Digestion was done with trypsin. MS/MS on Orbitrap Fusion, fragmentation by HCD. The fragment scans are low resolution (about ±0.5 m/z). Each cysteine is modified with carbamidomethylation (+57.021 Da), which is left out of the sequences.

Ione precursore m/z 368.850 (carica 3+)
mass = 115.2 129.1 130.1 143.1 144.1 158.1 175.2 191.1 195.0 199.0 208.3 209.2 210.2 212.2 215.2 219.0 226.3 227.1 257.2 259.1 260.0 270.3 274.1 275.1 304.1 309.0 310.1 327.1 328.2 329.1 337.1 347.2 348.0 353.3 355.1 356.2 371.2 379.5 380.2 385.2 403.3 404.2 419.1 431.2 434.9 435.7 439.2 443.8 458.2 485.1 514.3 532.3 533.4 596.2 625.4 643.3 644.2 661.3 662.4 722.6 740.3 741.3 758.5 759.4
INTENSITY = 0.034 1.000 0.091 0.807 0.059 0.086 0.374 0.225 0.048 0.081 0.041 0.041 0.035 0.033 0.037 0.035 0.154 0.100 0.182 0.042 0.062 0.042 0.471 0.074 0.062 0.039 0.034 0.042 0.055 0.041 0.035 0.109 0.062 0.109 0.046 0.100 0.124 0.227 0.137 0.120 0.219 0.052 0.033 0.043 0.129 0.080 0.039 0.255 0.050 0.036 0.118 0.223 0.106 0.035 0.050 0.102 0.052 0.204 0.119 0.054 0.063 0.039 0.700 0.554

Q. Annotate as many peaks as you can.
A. y1-NH3 = 158.1; y1 = 175.2; a2 = 191.1; b2 = 219.0; y2 = 274.1; b3 = 347.2; y6^2 = 379.5; y3-H2O = 385.2; y3 = 403.3; y3 13C = 404.2; y7-H2O^2 = 434.9; y7^2 = 443.8; y4-H2O = 514.3; y4 = 532.3; y4 13C = 533.4; y5-H2O = 643.3; y5-H2O 13C = 644.2; y5 = 661.3; y6 = 758.5

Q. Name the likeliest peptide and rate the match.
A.
1. SMKPEEEVR, probability 0.99

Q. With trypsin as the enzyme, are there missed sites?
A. Zero missed sites.

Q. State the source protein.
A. Parvulin-like PPIase (KEC54_08565, A0AAX3WLX1), residues 151 to 159 (other genes whose proteins hold it: 2).

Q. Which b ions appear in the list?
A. b2 and b3.